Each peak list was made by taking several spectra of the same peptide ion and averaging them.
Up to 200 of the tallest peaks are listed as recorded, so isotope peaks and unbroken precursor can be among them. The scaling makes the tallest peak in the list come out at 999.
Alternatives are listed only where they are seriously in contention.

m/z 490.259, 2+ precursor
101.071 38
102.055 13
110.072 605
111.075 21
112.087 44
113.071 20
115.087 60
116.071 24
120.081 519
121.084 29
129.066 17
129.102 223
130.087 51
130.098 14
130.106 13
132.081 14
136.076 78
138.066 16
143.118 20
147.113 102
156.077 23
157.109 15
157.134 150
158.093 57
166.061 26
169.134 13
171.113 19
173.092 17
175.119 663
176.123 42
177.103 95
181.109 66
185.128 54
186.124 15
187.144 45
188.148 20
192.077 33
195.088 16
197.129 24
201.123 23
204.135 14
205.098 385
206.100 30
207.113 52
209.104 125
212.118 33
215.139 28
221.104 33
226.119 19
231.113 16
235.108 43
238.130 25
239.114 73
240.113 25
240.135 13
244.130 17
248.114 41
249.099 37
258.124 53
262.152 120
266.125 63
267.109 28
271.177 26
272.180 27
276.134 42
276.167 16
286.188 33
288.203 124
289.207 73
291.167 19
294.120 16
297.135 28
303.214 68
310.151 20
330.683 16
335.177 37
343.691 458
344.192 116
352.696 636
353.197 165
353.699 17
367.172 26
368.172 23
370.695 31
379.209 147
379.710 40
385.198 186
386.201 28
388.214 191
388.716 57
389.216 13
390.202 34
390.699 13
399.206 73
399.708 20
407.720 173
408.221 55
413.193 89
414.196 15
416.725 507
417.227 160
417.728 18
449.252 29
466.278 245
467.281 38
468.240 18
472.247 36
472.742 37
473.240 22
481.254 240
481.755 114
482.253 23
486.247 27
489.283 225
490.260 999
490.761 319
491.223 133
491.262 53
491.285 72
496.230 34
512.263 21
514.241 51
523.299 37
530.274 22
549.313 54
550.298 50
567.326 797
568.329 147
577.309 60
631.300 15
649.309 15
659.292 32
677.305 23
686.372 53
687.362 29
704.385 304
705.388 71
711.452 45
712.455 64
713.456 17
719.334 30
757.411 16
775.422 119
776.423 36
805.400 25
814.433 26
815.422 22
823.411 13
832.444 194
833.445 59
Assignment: FGAHTYKR
Certainty: confident, 99%
Mods: none
Backbone bonds with an ion: 7 of 7
Protein match: 6-phosphogluconate dehydrogenase, decarboxylating (gnd, P00350)
Residues whose order the peaks leave open: none
Peaks accounted for: int(GA-28) at 101.071, Imm-H at 110.072, Imm-H 13C at 111.075, Imm-R-17 at 112.087, Imm-F at 120.081, Imm-F 13C at 121.084, int(GA) at 129.066, Imm-Y at 136.076, y1-18 at 157.109, y1-17 at 158.093, y1 at 175.119, y1 13C at 176.123, a2 at 177.103, int(AH-28) at 181.109, b2 at 205.098, b2 13C at 206.100, int(AH) at 209.104, int(HT-18) at 221.104, int(HT) at 239.114, int(HT) 13C at 240.113, b3-18 at 258.124, int(GAH) at 266.125, b3 at 276.134, y2-17 at 286.188, y2 at 303.214, int(AHT) at 310.151, y5-18^2+ at 343.691, y5-18^2+ 13C at 344.192, y5^2+ at 352.696, y5^2+ 13C at 353.197, y5^2+ 13C2 at 353.699, int(GAHT) at 367.172, y6-18^2+ at 379.209, y6-18^2+ 13C at 379.710, a4 at 385.198, a4 13C at 386.201, y6^2+ at 388.214, y6^2+ 13C at 388.716, y6^2+ 13C2 at 389.216, y7-18^2+ at 407.720, y7-18^2+ 13C at 408.221, b4 at 413.193, b4 13C at 414.196, y7^2+ at 416.725, y7^2+ 13C at 417.227, y7^2+ 13C2 at 417.728, y3-17 at 449.252, y3 at 466.278, y3 13C at 467.281, precursor-18^2+ at 481.254, precursor-18^2+ 13C at 481.755, precursor-18^2+ 13C2 at 482.253, a5 at 486.247, precursor^2+ at 490.260, precursor^2+ 13C at 490.761, precursor^2+ 13C2 at 491.262, b5-18 at 496.230, b5 at 514.241, int(HTYK) at 530.274, y4-18 at 549.313, y4-17 at 550.298, y4 at 567.326, y4 13C at 568.329, a6 at 649.309, b6-18 at 659.292, b6 at 677.305, y5-18 at 686.372, y5-17 at 687.362, y5 at 704.385, y5 13C at 705.388, y6-18 at 757.411, y6 at 775.422, y6 13C at 776.423, b7 at 805.400, y7-18 at 814.433, y7-17 at 815.422, y7 at 832.444, y7 13C at 833.445

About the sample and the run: The sample originates from Escherichia coli. Fragmented using HCD.